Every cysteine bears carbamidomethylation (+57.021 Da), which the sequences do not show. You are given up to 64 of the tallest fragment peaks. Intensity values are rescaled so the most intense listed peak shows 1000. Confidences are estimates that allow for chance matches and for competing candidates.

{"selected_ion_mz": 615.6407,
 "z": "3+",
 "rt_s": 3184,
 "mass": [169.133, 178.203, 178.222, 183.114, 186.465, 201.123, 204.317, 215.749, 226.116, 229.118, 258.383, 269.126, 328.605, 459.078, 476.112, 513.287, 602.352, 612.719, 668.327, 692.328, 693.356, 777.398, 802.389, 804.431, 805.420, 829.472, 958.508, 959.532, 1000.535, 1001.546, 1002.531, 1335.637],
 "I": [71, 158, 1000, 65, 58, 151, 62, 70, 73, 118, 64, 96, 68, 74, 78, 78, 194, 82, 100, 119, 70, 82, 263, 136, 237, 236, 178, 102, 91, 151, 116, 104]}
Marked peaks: 777.398 [y5]; 1335.637 [y10]; 668.327 [y10²⁺]; 802.389 [y13²⁺]
Assignment: IQPGNPSCTLSLK[+114.0429]CR
How sure: tentative
Observed mass: 1843.900 Da

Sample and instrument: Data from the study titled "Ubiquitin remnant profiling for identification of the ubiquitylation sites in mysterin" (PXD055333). Species sampled: Homo sapiens. Experimental condition: strain: HEK293T; material: cells; genotype: mysterin RZ finger mutant (H4509A) overexpression; extract: K-ε-GG ubiquitin remnant peptide enrichment. Protein cleavage by trypsin. Instrument used: Orbitrap Fusion Lumos. Fragmentation used: HCD.